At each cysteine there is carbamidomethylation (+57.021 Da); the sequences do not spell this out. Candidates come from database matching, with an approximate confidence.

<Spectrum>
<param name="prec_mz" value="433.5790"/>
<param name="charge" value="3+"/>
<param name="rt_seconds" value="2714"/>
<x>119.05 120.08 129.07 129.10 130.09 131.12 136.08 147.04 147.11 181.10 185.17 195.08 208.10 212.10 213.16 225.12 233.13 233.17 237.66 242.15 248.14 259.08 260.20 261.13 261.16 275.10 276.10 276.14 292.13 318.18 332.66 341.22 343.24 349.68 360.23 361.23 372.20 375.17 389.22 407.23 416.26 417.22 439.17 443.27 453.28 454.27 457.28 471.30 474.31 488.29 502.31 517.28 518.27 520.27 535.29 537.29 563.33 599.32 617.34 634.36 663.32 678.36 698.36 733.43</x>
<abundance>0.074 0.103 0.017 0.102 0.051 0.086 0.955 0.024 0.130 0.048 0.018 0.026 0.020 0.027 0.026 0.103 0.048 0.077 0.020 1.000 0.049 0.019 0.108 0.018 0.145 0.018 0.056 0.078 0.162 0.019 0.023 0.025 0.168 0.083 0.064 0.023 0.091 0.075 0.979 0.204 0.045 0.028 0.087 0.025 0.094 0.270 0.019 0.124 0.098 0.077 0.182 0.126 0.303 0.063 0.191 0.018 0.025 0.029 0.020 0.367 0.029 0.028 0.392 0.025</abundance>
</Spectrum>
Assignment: IQFLVYQM(+15.99)LK, 0.99
Modifications: oxidation on M8; Molecular formula: C62H99N13O15S; Calculated monoisotopic mass: 1297.7104 Da; Error: +3.6 ppm; Bond coverage: 8 of 9; Protein: Mitogen-activated protein kinase 12 (MAPK12, P53778); Organism: Homo sapiens; Residues the ladder does not order: I1-Q2
Fragment assignments: {"immonium F": 120.08, "y1-18": 129.10, "y1-17": 130.09, "immonium Y": 136.08, "y1": 147.11, "internal-LV-28": 185.17, "internal-LV": 213.16, "b2-17": 225.12, "internal-FL-28": 233.17, "b2": 242.15, "internal-QF-28": 248.14, "y2": 260.20, "internal-FL": 261.16, "internal-QM(+15.99)": 276.10, "internal-QF": 276.14, "internal-YQ": 292.13, "y3-64": 343.24, "y5^2": 349.68, "internal-FLV": 360.23, "a3": 361.23, "b3-17": 372.20, "b3": 389.22, "y3": 407.23, "internal-YQM(+15.99)": 439.17, "y4-64": 471.30, "a4": 474.31, "internal-QFLV": 488.29, "b4": 502.31, "y4-18": 517.28, "y4-17": 518.27, "y4": 535.29, "y5-64": 634.36, "y5": 698.36, "y6-64": 733.43}

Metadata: Source organism: Homo sapiens. Digestion enzyme: trypsin. Fragmentation type: HCD.